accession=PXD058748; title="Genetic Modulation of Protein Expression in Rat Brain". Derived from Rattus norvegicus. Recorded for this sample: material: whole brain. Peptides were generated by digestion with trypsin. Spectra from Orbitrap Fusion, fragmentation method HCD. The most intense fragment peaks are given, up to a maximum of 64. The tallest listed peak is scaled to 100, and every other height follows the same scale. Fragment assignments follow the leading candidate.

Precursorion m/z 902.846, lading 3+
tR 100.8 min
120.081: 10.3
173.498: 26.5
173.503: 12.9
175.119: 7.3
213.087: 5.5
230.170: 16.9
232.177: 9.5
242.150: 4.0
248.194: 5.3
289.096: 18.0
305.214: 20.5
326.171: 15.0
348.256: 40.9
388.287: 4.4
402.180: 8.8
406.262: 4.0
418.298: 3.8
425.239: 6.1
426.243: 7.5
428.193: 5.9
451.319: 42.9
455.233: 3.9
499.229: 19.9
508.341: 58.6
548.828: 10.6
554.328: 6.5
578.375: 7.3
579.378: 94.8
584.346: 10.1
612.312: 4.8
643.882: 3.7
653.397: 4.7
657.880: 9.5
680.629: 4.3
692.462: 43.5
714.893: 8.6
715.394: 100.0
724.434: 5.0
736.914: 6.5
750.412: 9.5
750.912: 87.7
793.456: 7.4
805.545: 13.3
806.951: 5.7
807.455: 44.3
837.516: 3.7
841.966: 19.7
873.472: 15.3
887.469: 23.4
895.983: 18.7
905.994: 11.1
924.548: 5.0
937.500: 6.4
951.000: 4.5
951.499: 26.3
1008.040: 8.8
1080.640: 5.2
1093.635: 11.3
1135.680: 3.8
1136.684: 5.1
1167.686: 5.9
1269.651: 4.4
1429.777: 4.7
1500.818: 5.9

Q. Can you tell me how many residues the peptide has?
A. 16 residues long.

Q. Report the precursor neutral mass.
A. By the relation M = (m/z − 1.00728) × 3, M is 2705.516 Da.

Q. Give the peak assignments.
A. [(451.319, "y1 +K[+304.2071]"), (508.341, "y2 +G"), (579.378, "y3 +A"), (692.462, "y4 +I"), (805.545, "y5 +L"), (1093.635, "y7 +C[+57.0215]Q"), (406.262, "b1 +[+304.2071]-T"), (548.828, "b4²⁺ +K[+304.2071]EE"), (1167.686, "b5 +A"), (584.346, "b5²⁺"), (657.880, "b6²⁺ +F"), (1429.777, "b7 +D"), (715.394, "b7²⁺"), (1500.818, "b8 +A"), (750.912, "b8²⁺"), (807.455, "b9²⁺ +I"), (887.469, "b10²⁺ +C[+57.0215]"), (951.499, "b11²⁺ +Q"), (1008.040, "b12²⁺ +L"), (242.150, "QL internal"), (289.096, "C[+57.0215]Q internal"), (402.180, "IC[+57.0215]Q internal"), (120.081, "immonium F"), (305.214, "cleaved tag")]

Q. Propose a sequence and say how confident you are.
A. [+304.2071]-TK[+304.2071]EEAFDAIC[+57.0215]QLIAGK[+304.2071] [99%]